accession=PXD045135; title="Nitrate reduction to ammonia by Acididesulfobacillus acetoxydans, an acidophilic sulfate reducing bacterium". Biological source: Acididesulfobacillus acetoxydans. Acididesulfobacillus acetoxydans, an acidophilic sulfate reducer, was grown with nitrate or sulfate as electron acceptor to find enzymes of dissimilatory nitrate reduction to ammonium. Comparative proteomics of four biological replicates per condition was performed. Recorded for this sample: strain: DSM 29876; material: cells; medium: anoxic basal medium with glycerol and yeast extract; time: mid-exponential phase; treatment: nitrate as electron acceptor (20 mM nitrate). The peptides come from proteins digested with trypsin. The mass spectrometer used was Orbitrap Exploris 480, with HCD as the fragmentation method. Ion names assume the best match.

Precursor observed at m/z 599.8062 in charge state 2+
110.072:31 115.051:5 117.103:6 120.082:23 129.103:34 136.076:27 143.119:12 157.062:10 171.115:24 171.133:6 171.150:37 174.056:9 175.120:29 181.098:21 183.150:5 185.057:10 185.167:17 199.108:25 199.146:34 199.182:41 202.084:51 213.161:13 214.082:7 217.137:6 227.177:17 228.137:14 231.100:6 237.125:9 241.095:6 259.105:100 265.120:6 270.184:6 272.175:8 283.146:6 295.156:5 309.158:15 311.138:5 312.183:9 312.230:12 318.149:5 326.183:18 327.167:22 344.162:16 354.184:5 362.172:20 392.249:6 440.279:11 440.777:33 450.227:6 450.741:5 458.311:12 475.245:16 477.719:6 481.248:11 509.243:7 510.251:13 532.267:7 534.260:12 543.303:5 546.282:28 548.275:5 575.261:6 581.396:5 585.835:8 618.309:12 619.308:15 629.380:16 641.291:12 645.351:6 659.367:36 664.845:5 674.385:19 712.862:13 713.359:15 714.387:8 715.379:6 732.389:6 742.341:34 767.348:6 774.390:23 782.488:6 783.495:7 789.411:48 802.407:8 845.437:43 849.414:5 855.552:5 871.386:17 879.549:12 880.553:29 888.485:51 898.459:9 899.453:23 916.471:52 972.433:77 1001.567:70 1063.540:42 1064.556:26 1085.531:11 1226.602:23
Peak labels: 120.082 -> imm(F) | 175.120 -> y1 | 199.182 -> a2 | 227.177 -> b2 | 477.719 -> y8-18(2+) | 510.251 -> y4 | 534.260 -> y9-18(2+) | 641.291 -> y5 | 742.341 -> y6 | 871.386 -> y7 | 972.433 -> y8 | 1085.531 -> y9
Suggested sequence: LLTETMGFMR
Probability correct: 99%
Mods: none; Calculated mass: 1197.5886 Da; Error: +7.7 ppm; Matched intensity: 16%; Bonds covered: 7 of 9; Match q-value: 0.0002; Protein match: Methyl-accepting chemotaxis (MCP) signaling domain protein (DEACI_0302, A0A8S0X739); Precursor neutral mass: 1197.598 Da
Further peaks fit a co-eluting peptide: SNGIPTYFAADIAYHR/3 at m/z 599.30, with 202.084 -> b2 | 259.105 -> b3 | 475.245 -> y3 | 546.282 -> y4 | 659.367 -> y5 | 774.390 -> y6 | 916.471 -> y8 | 1063.540 -> y9 | 1226.602 -> y10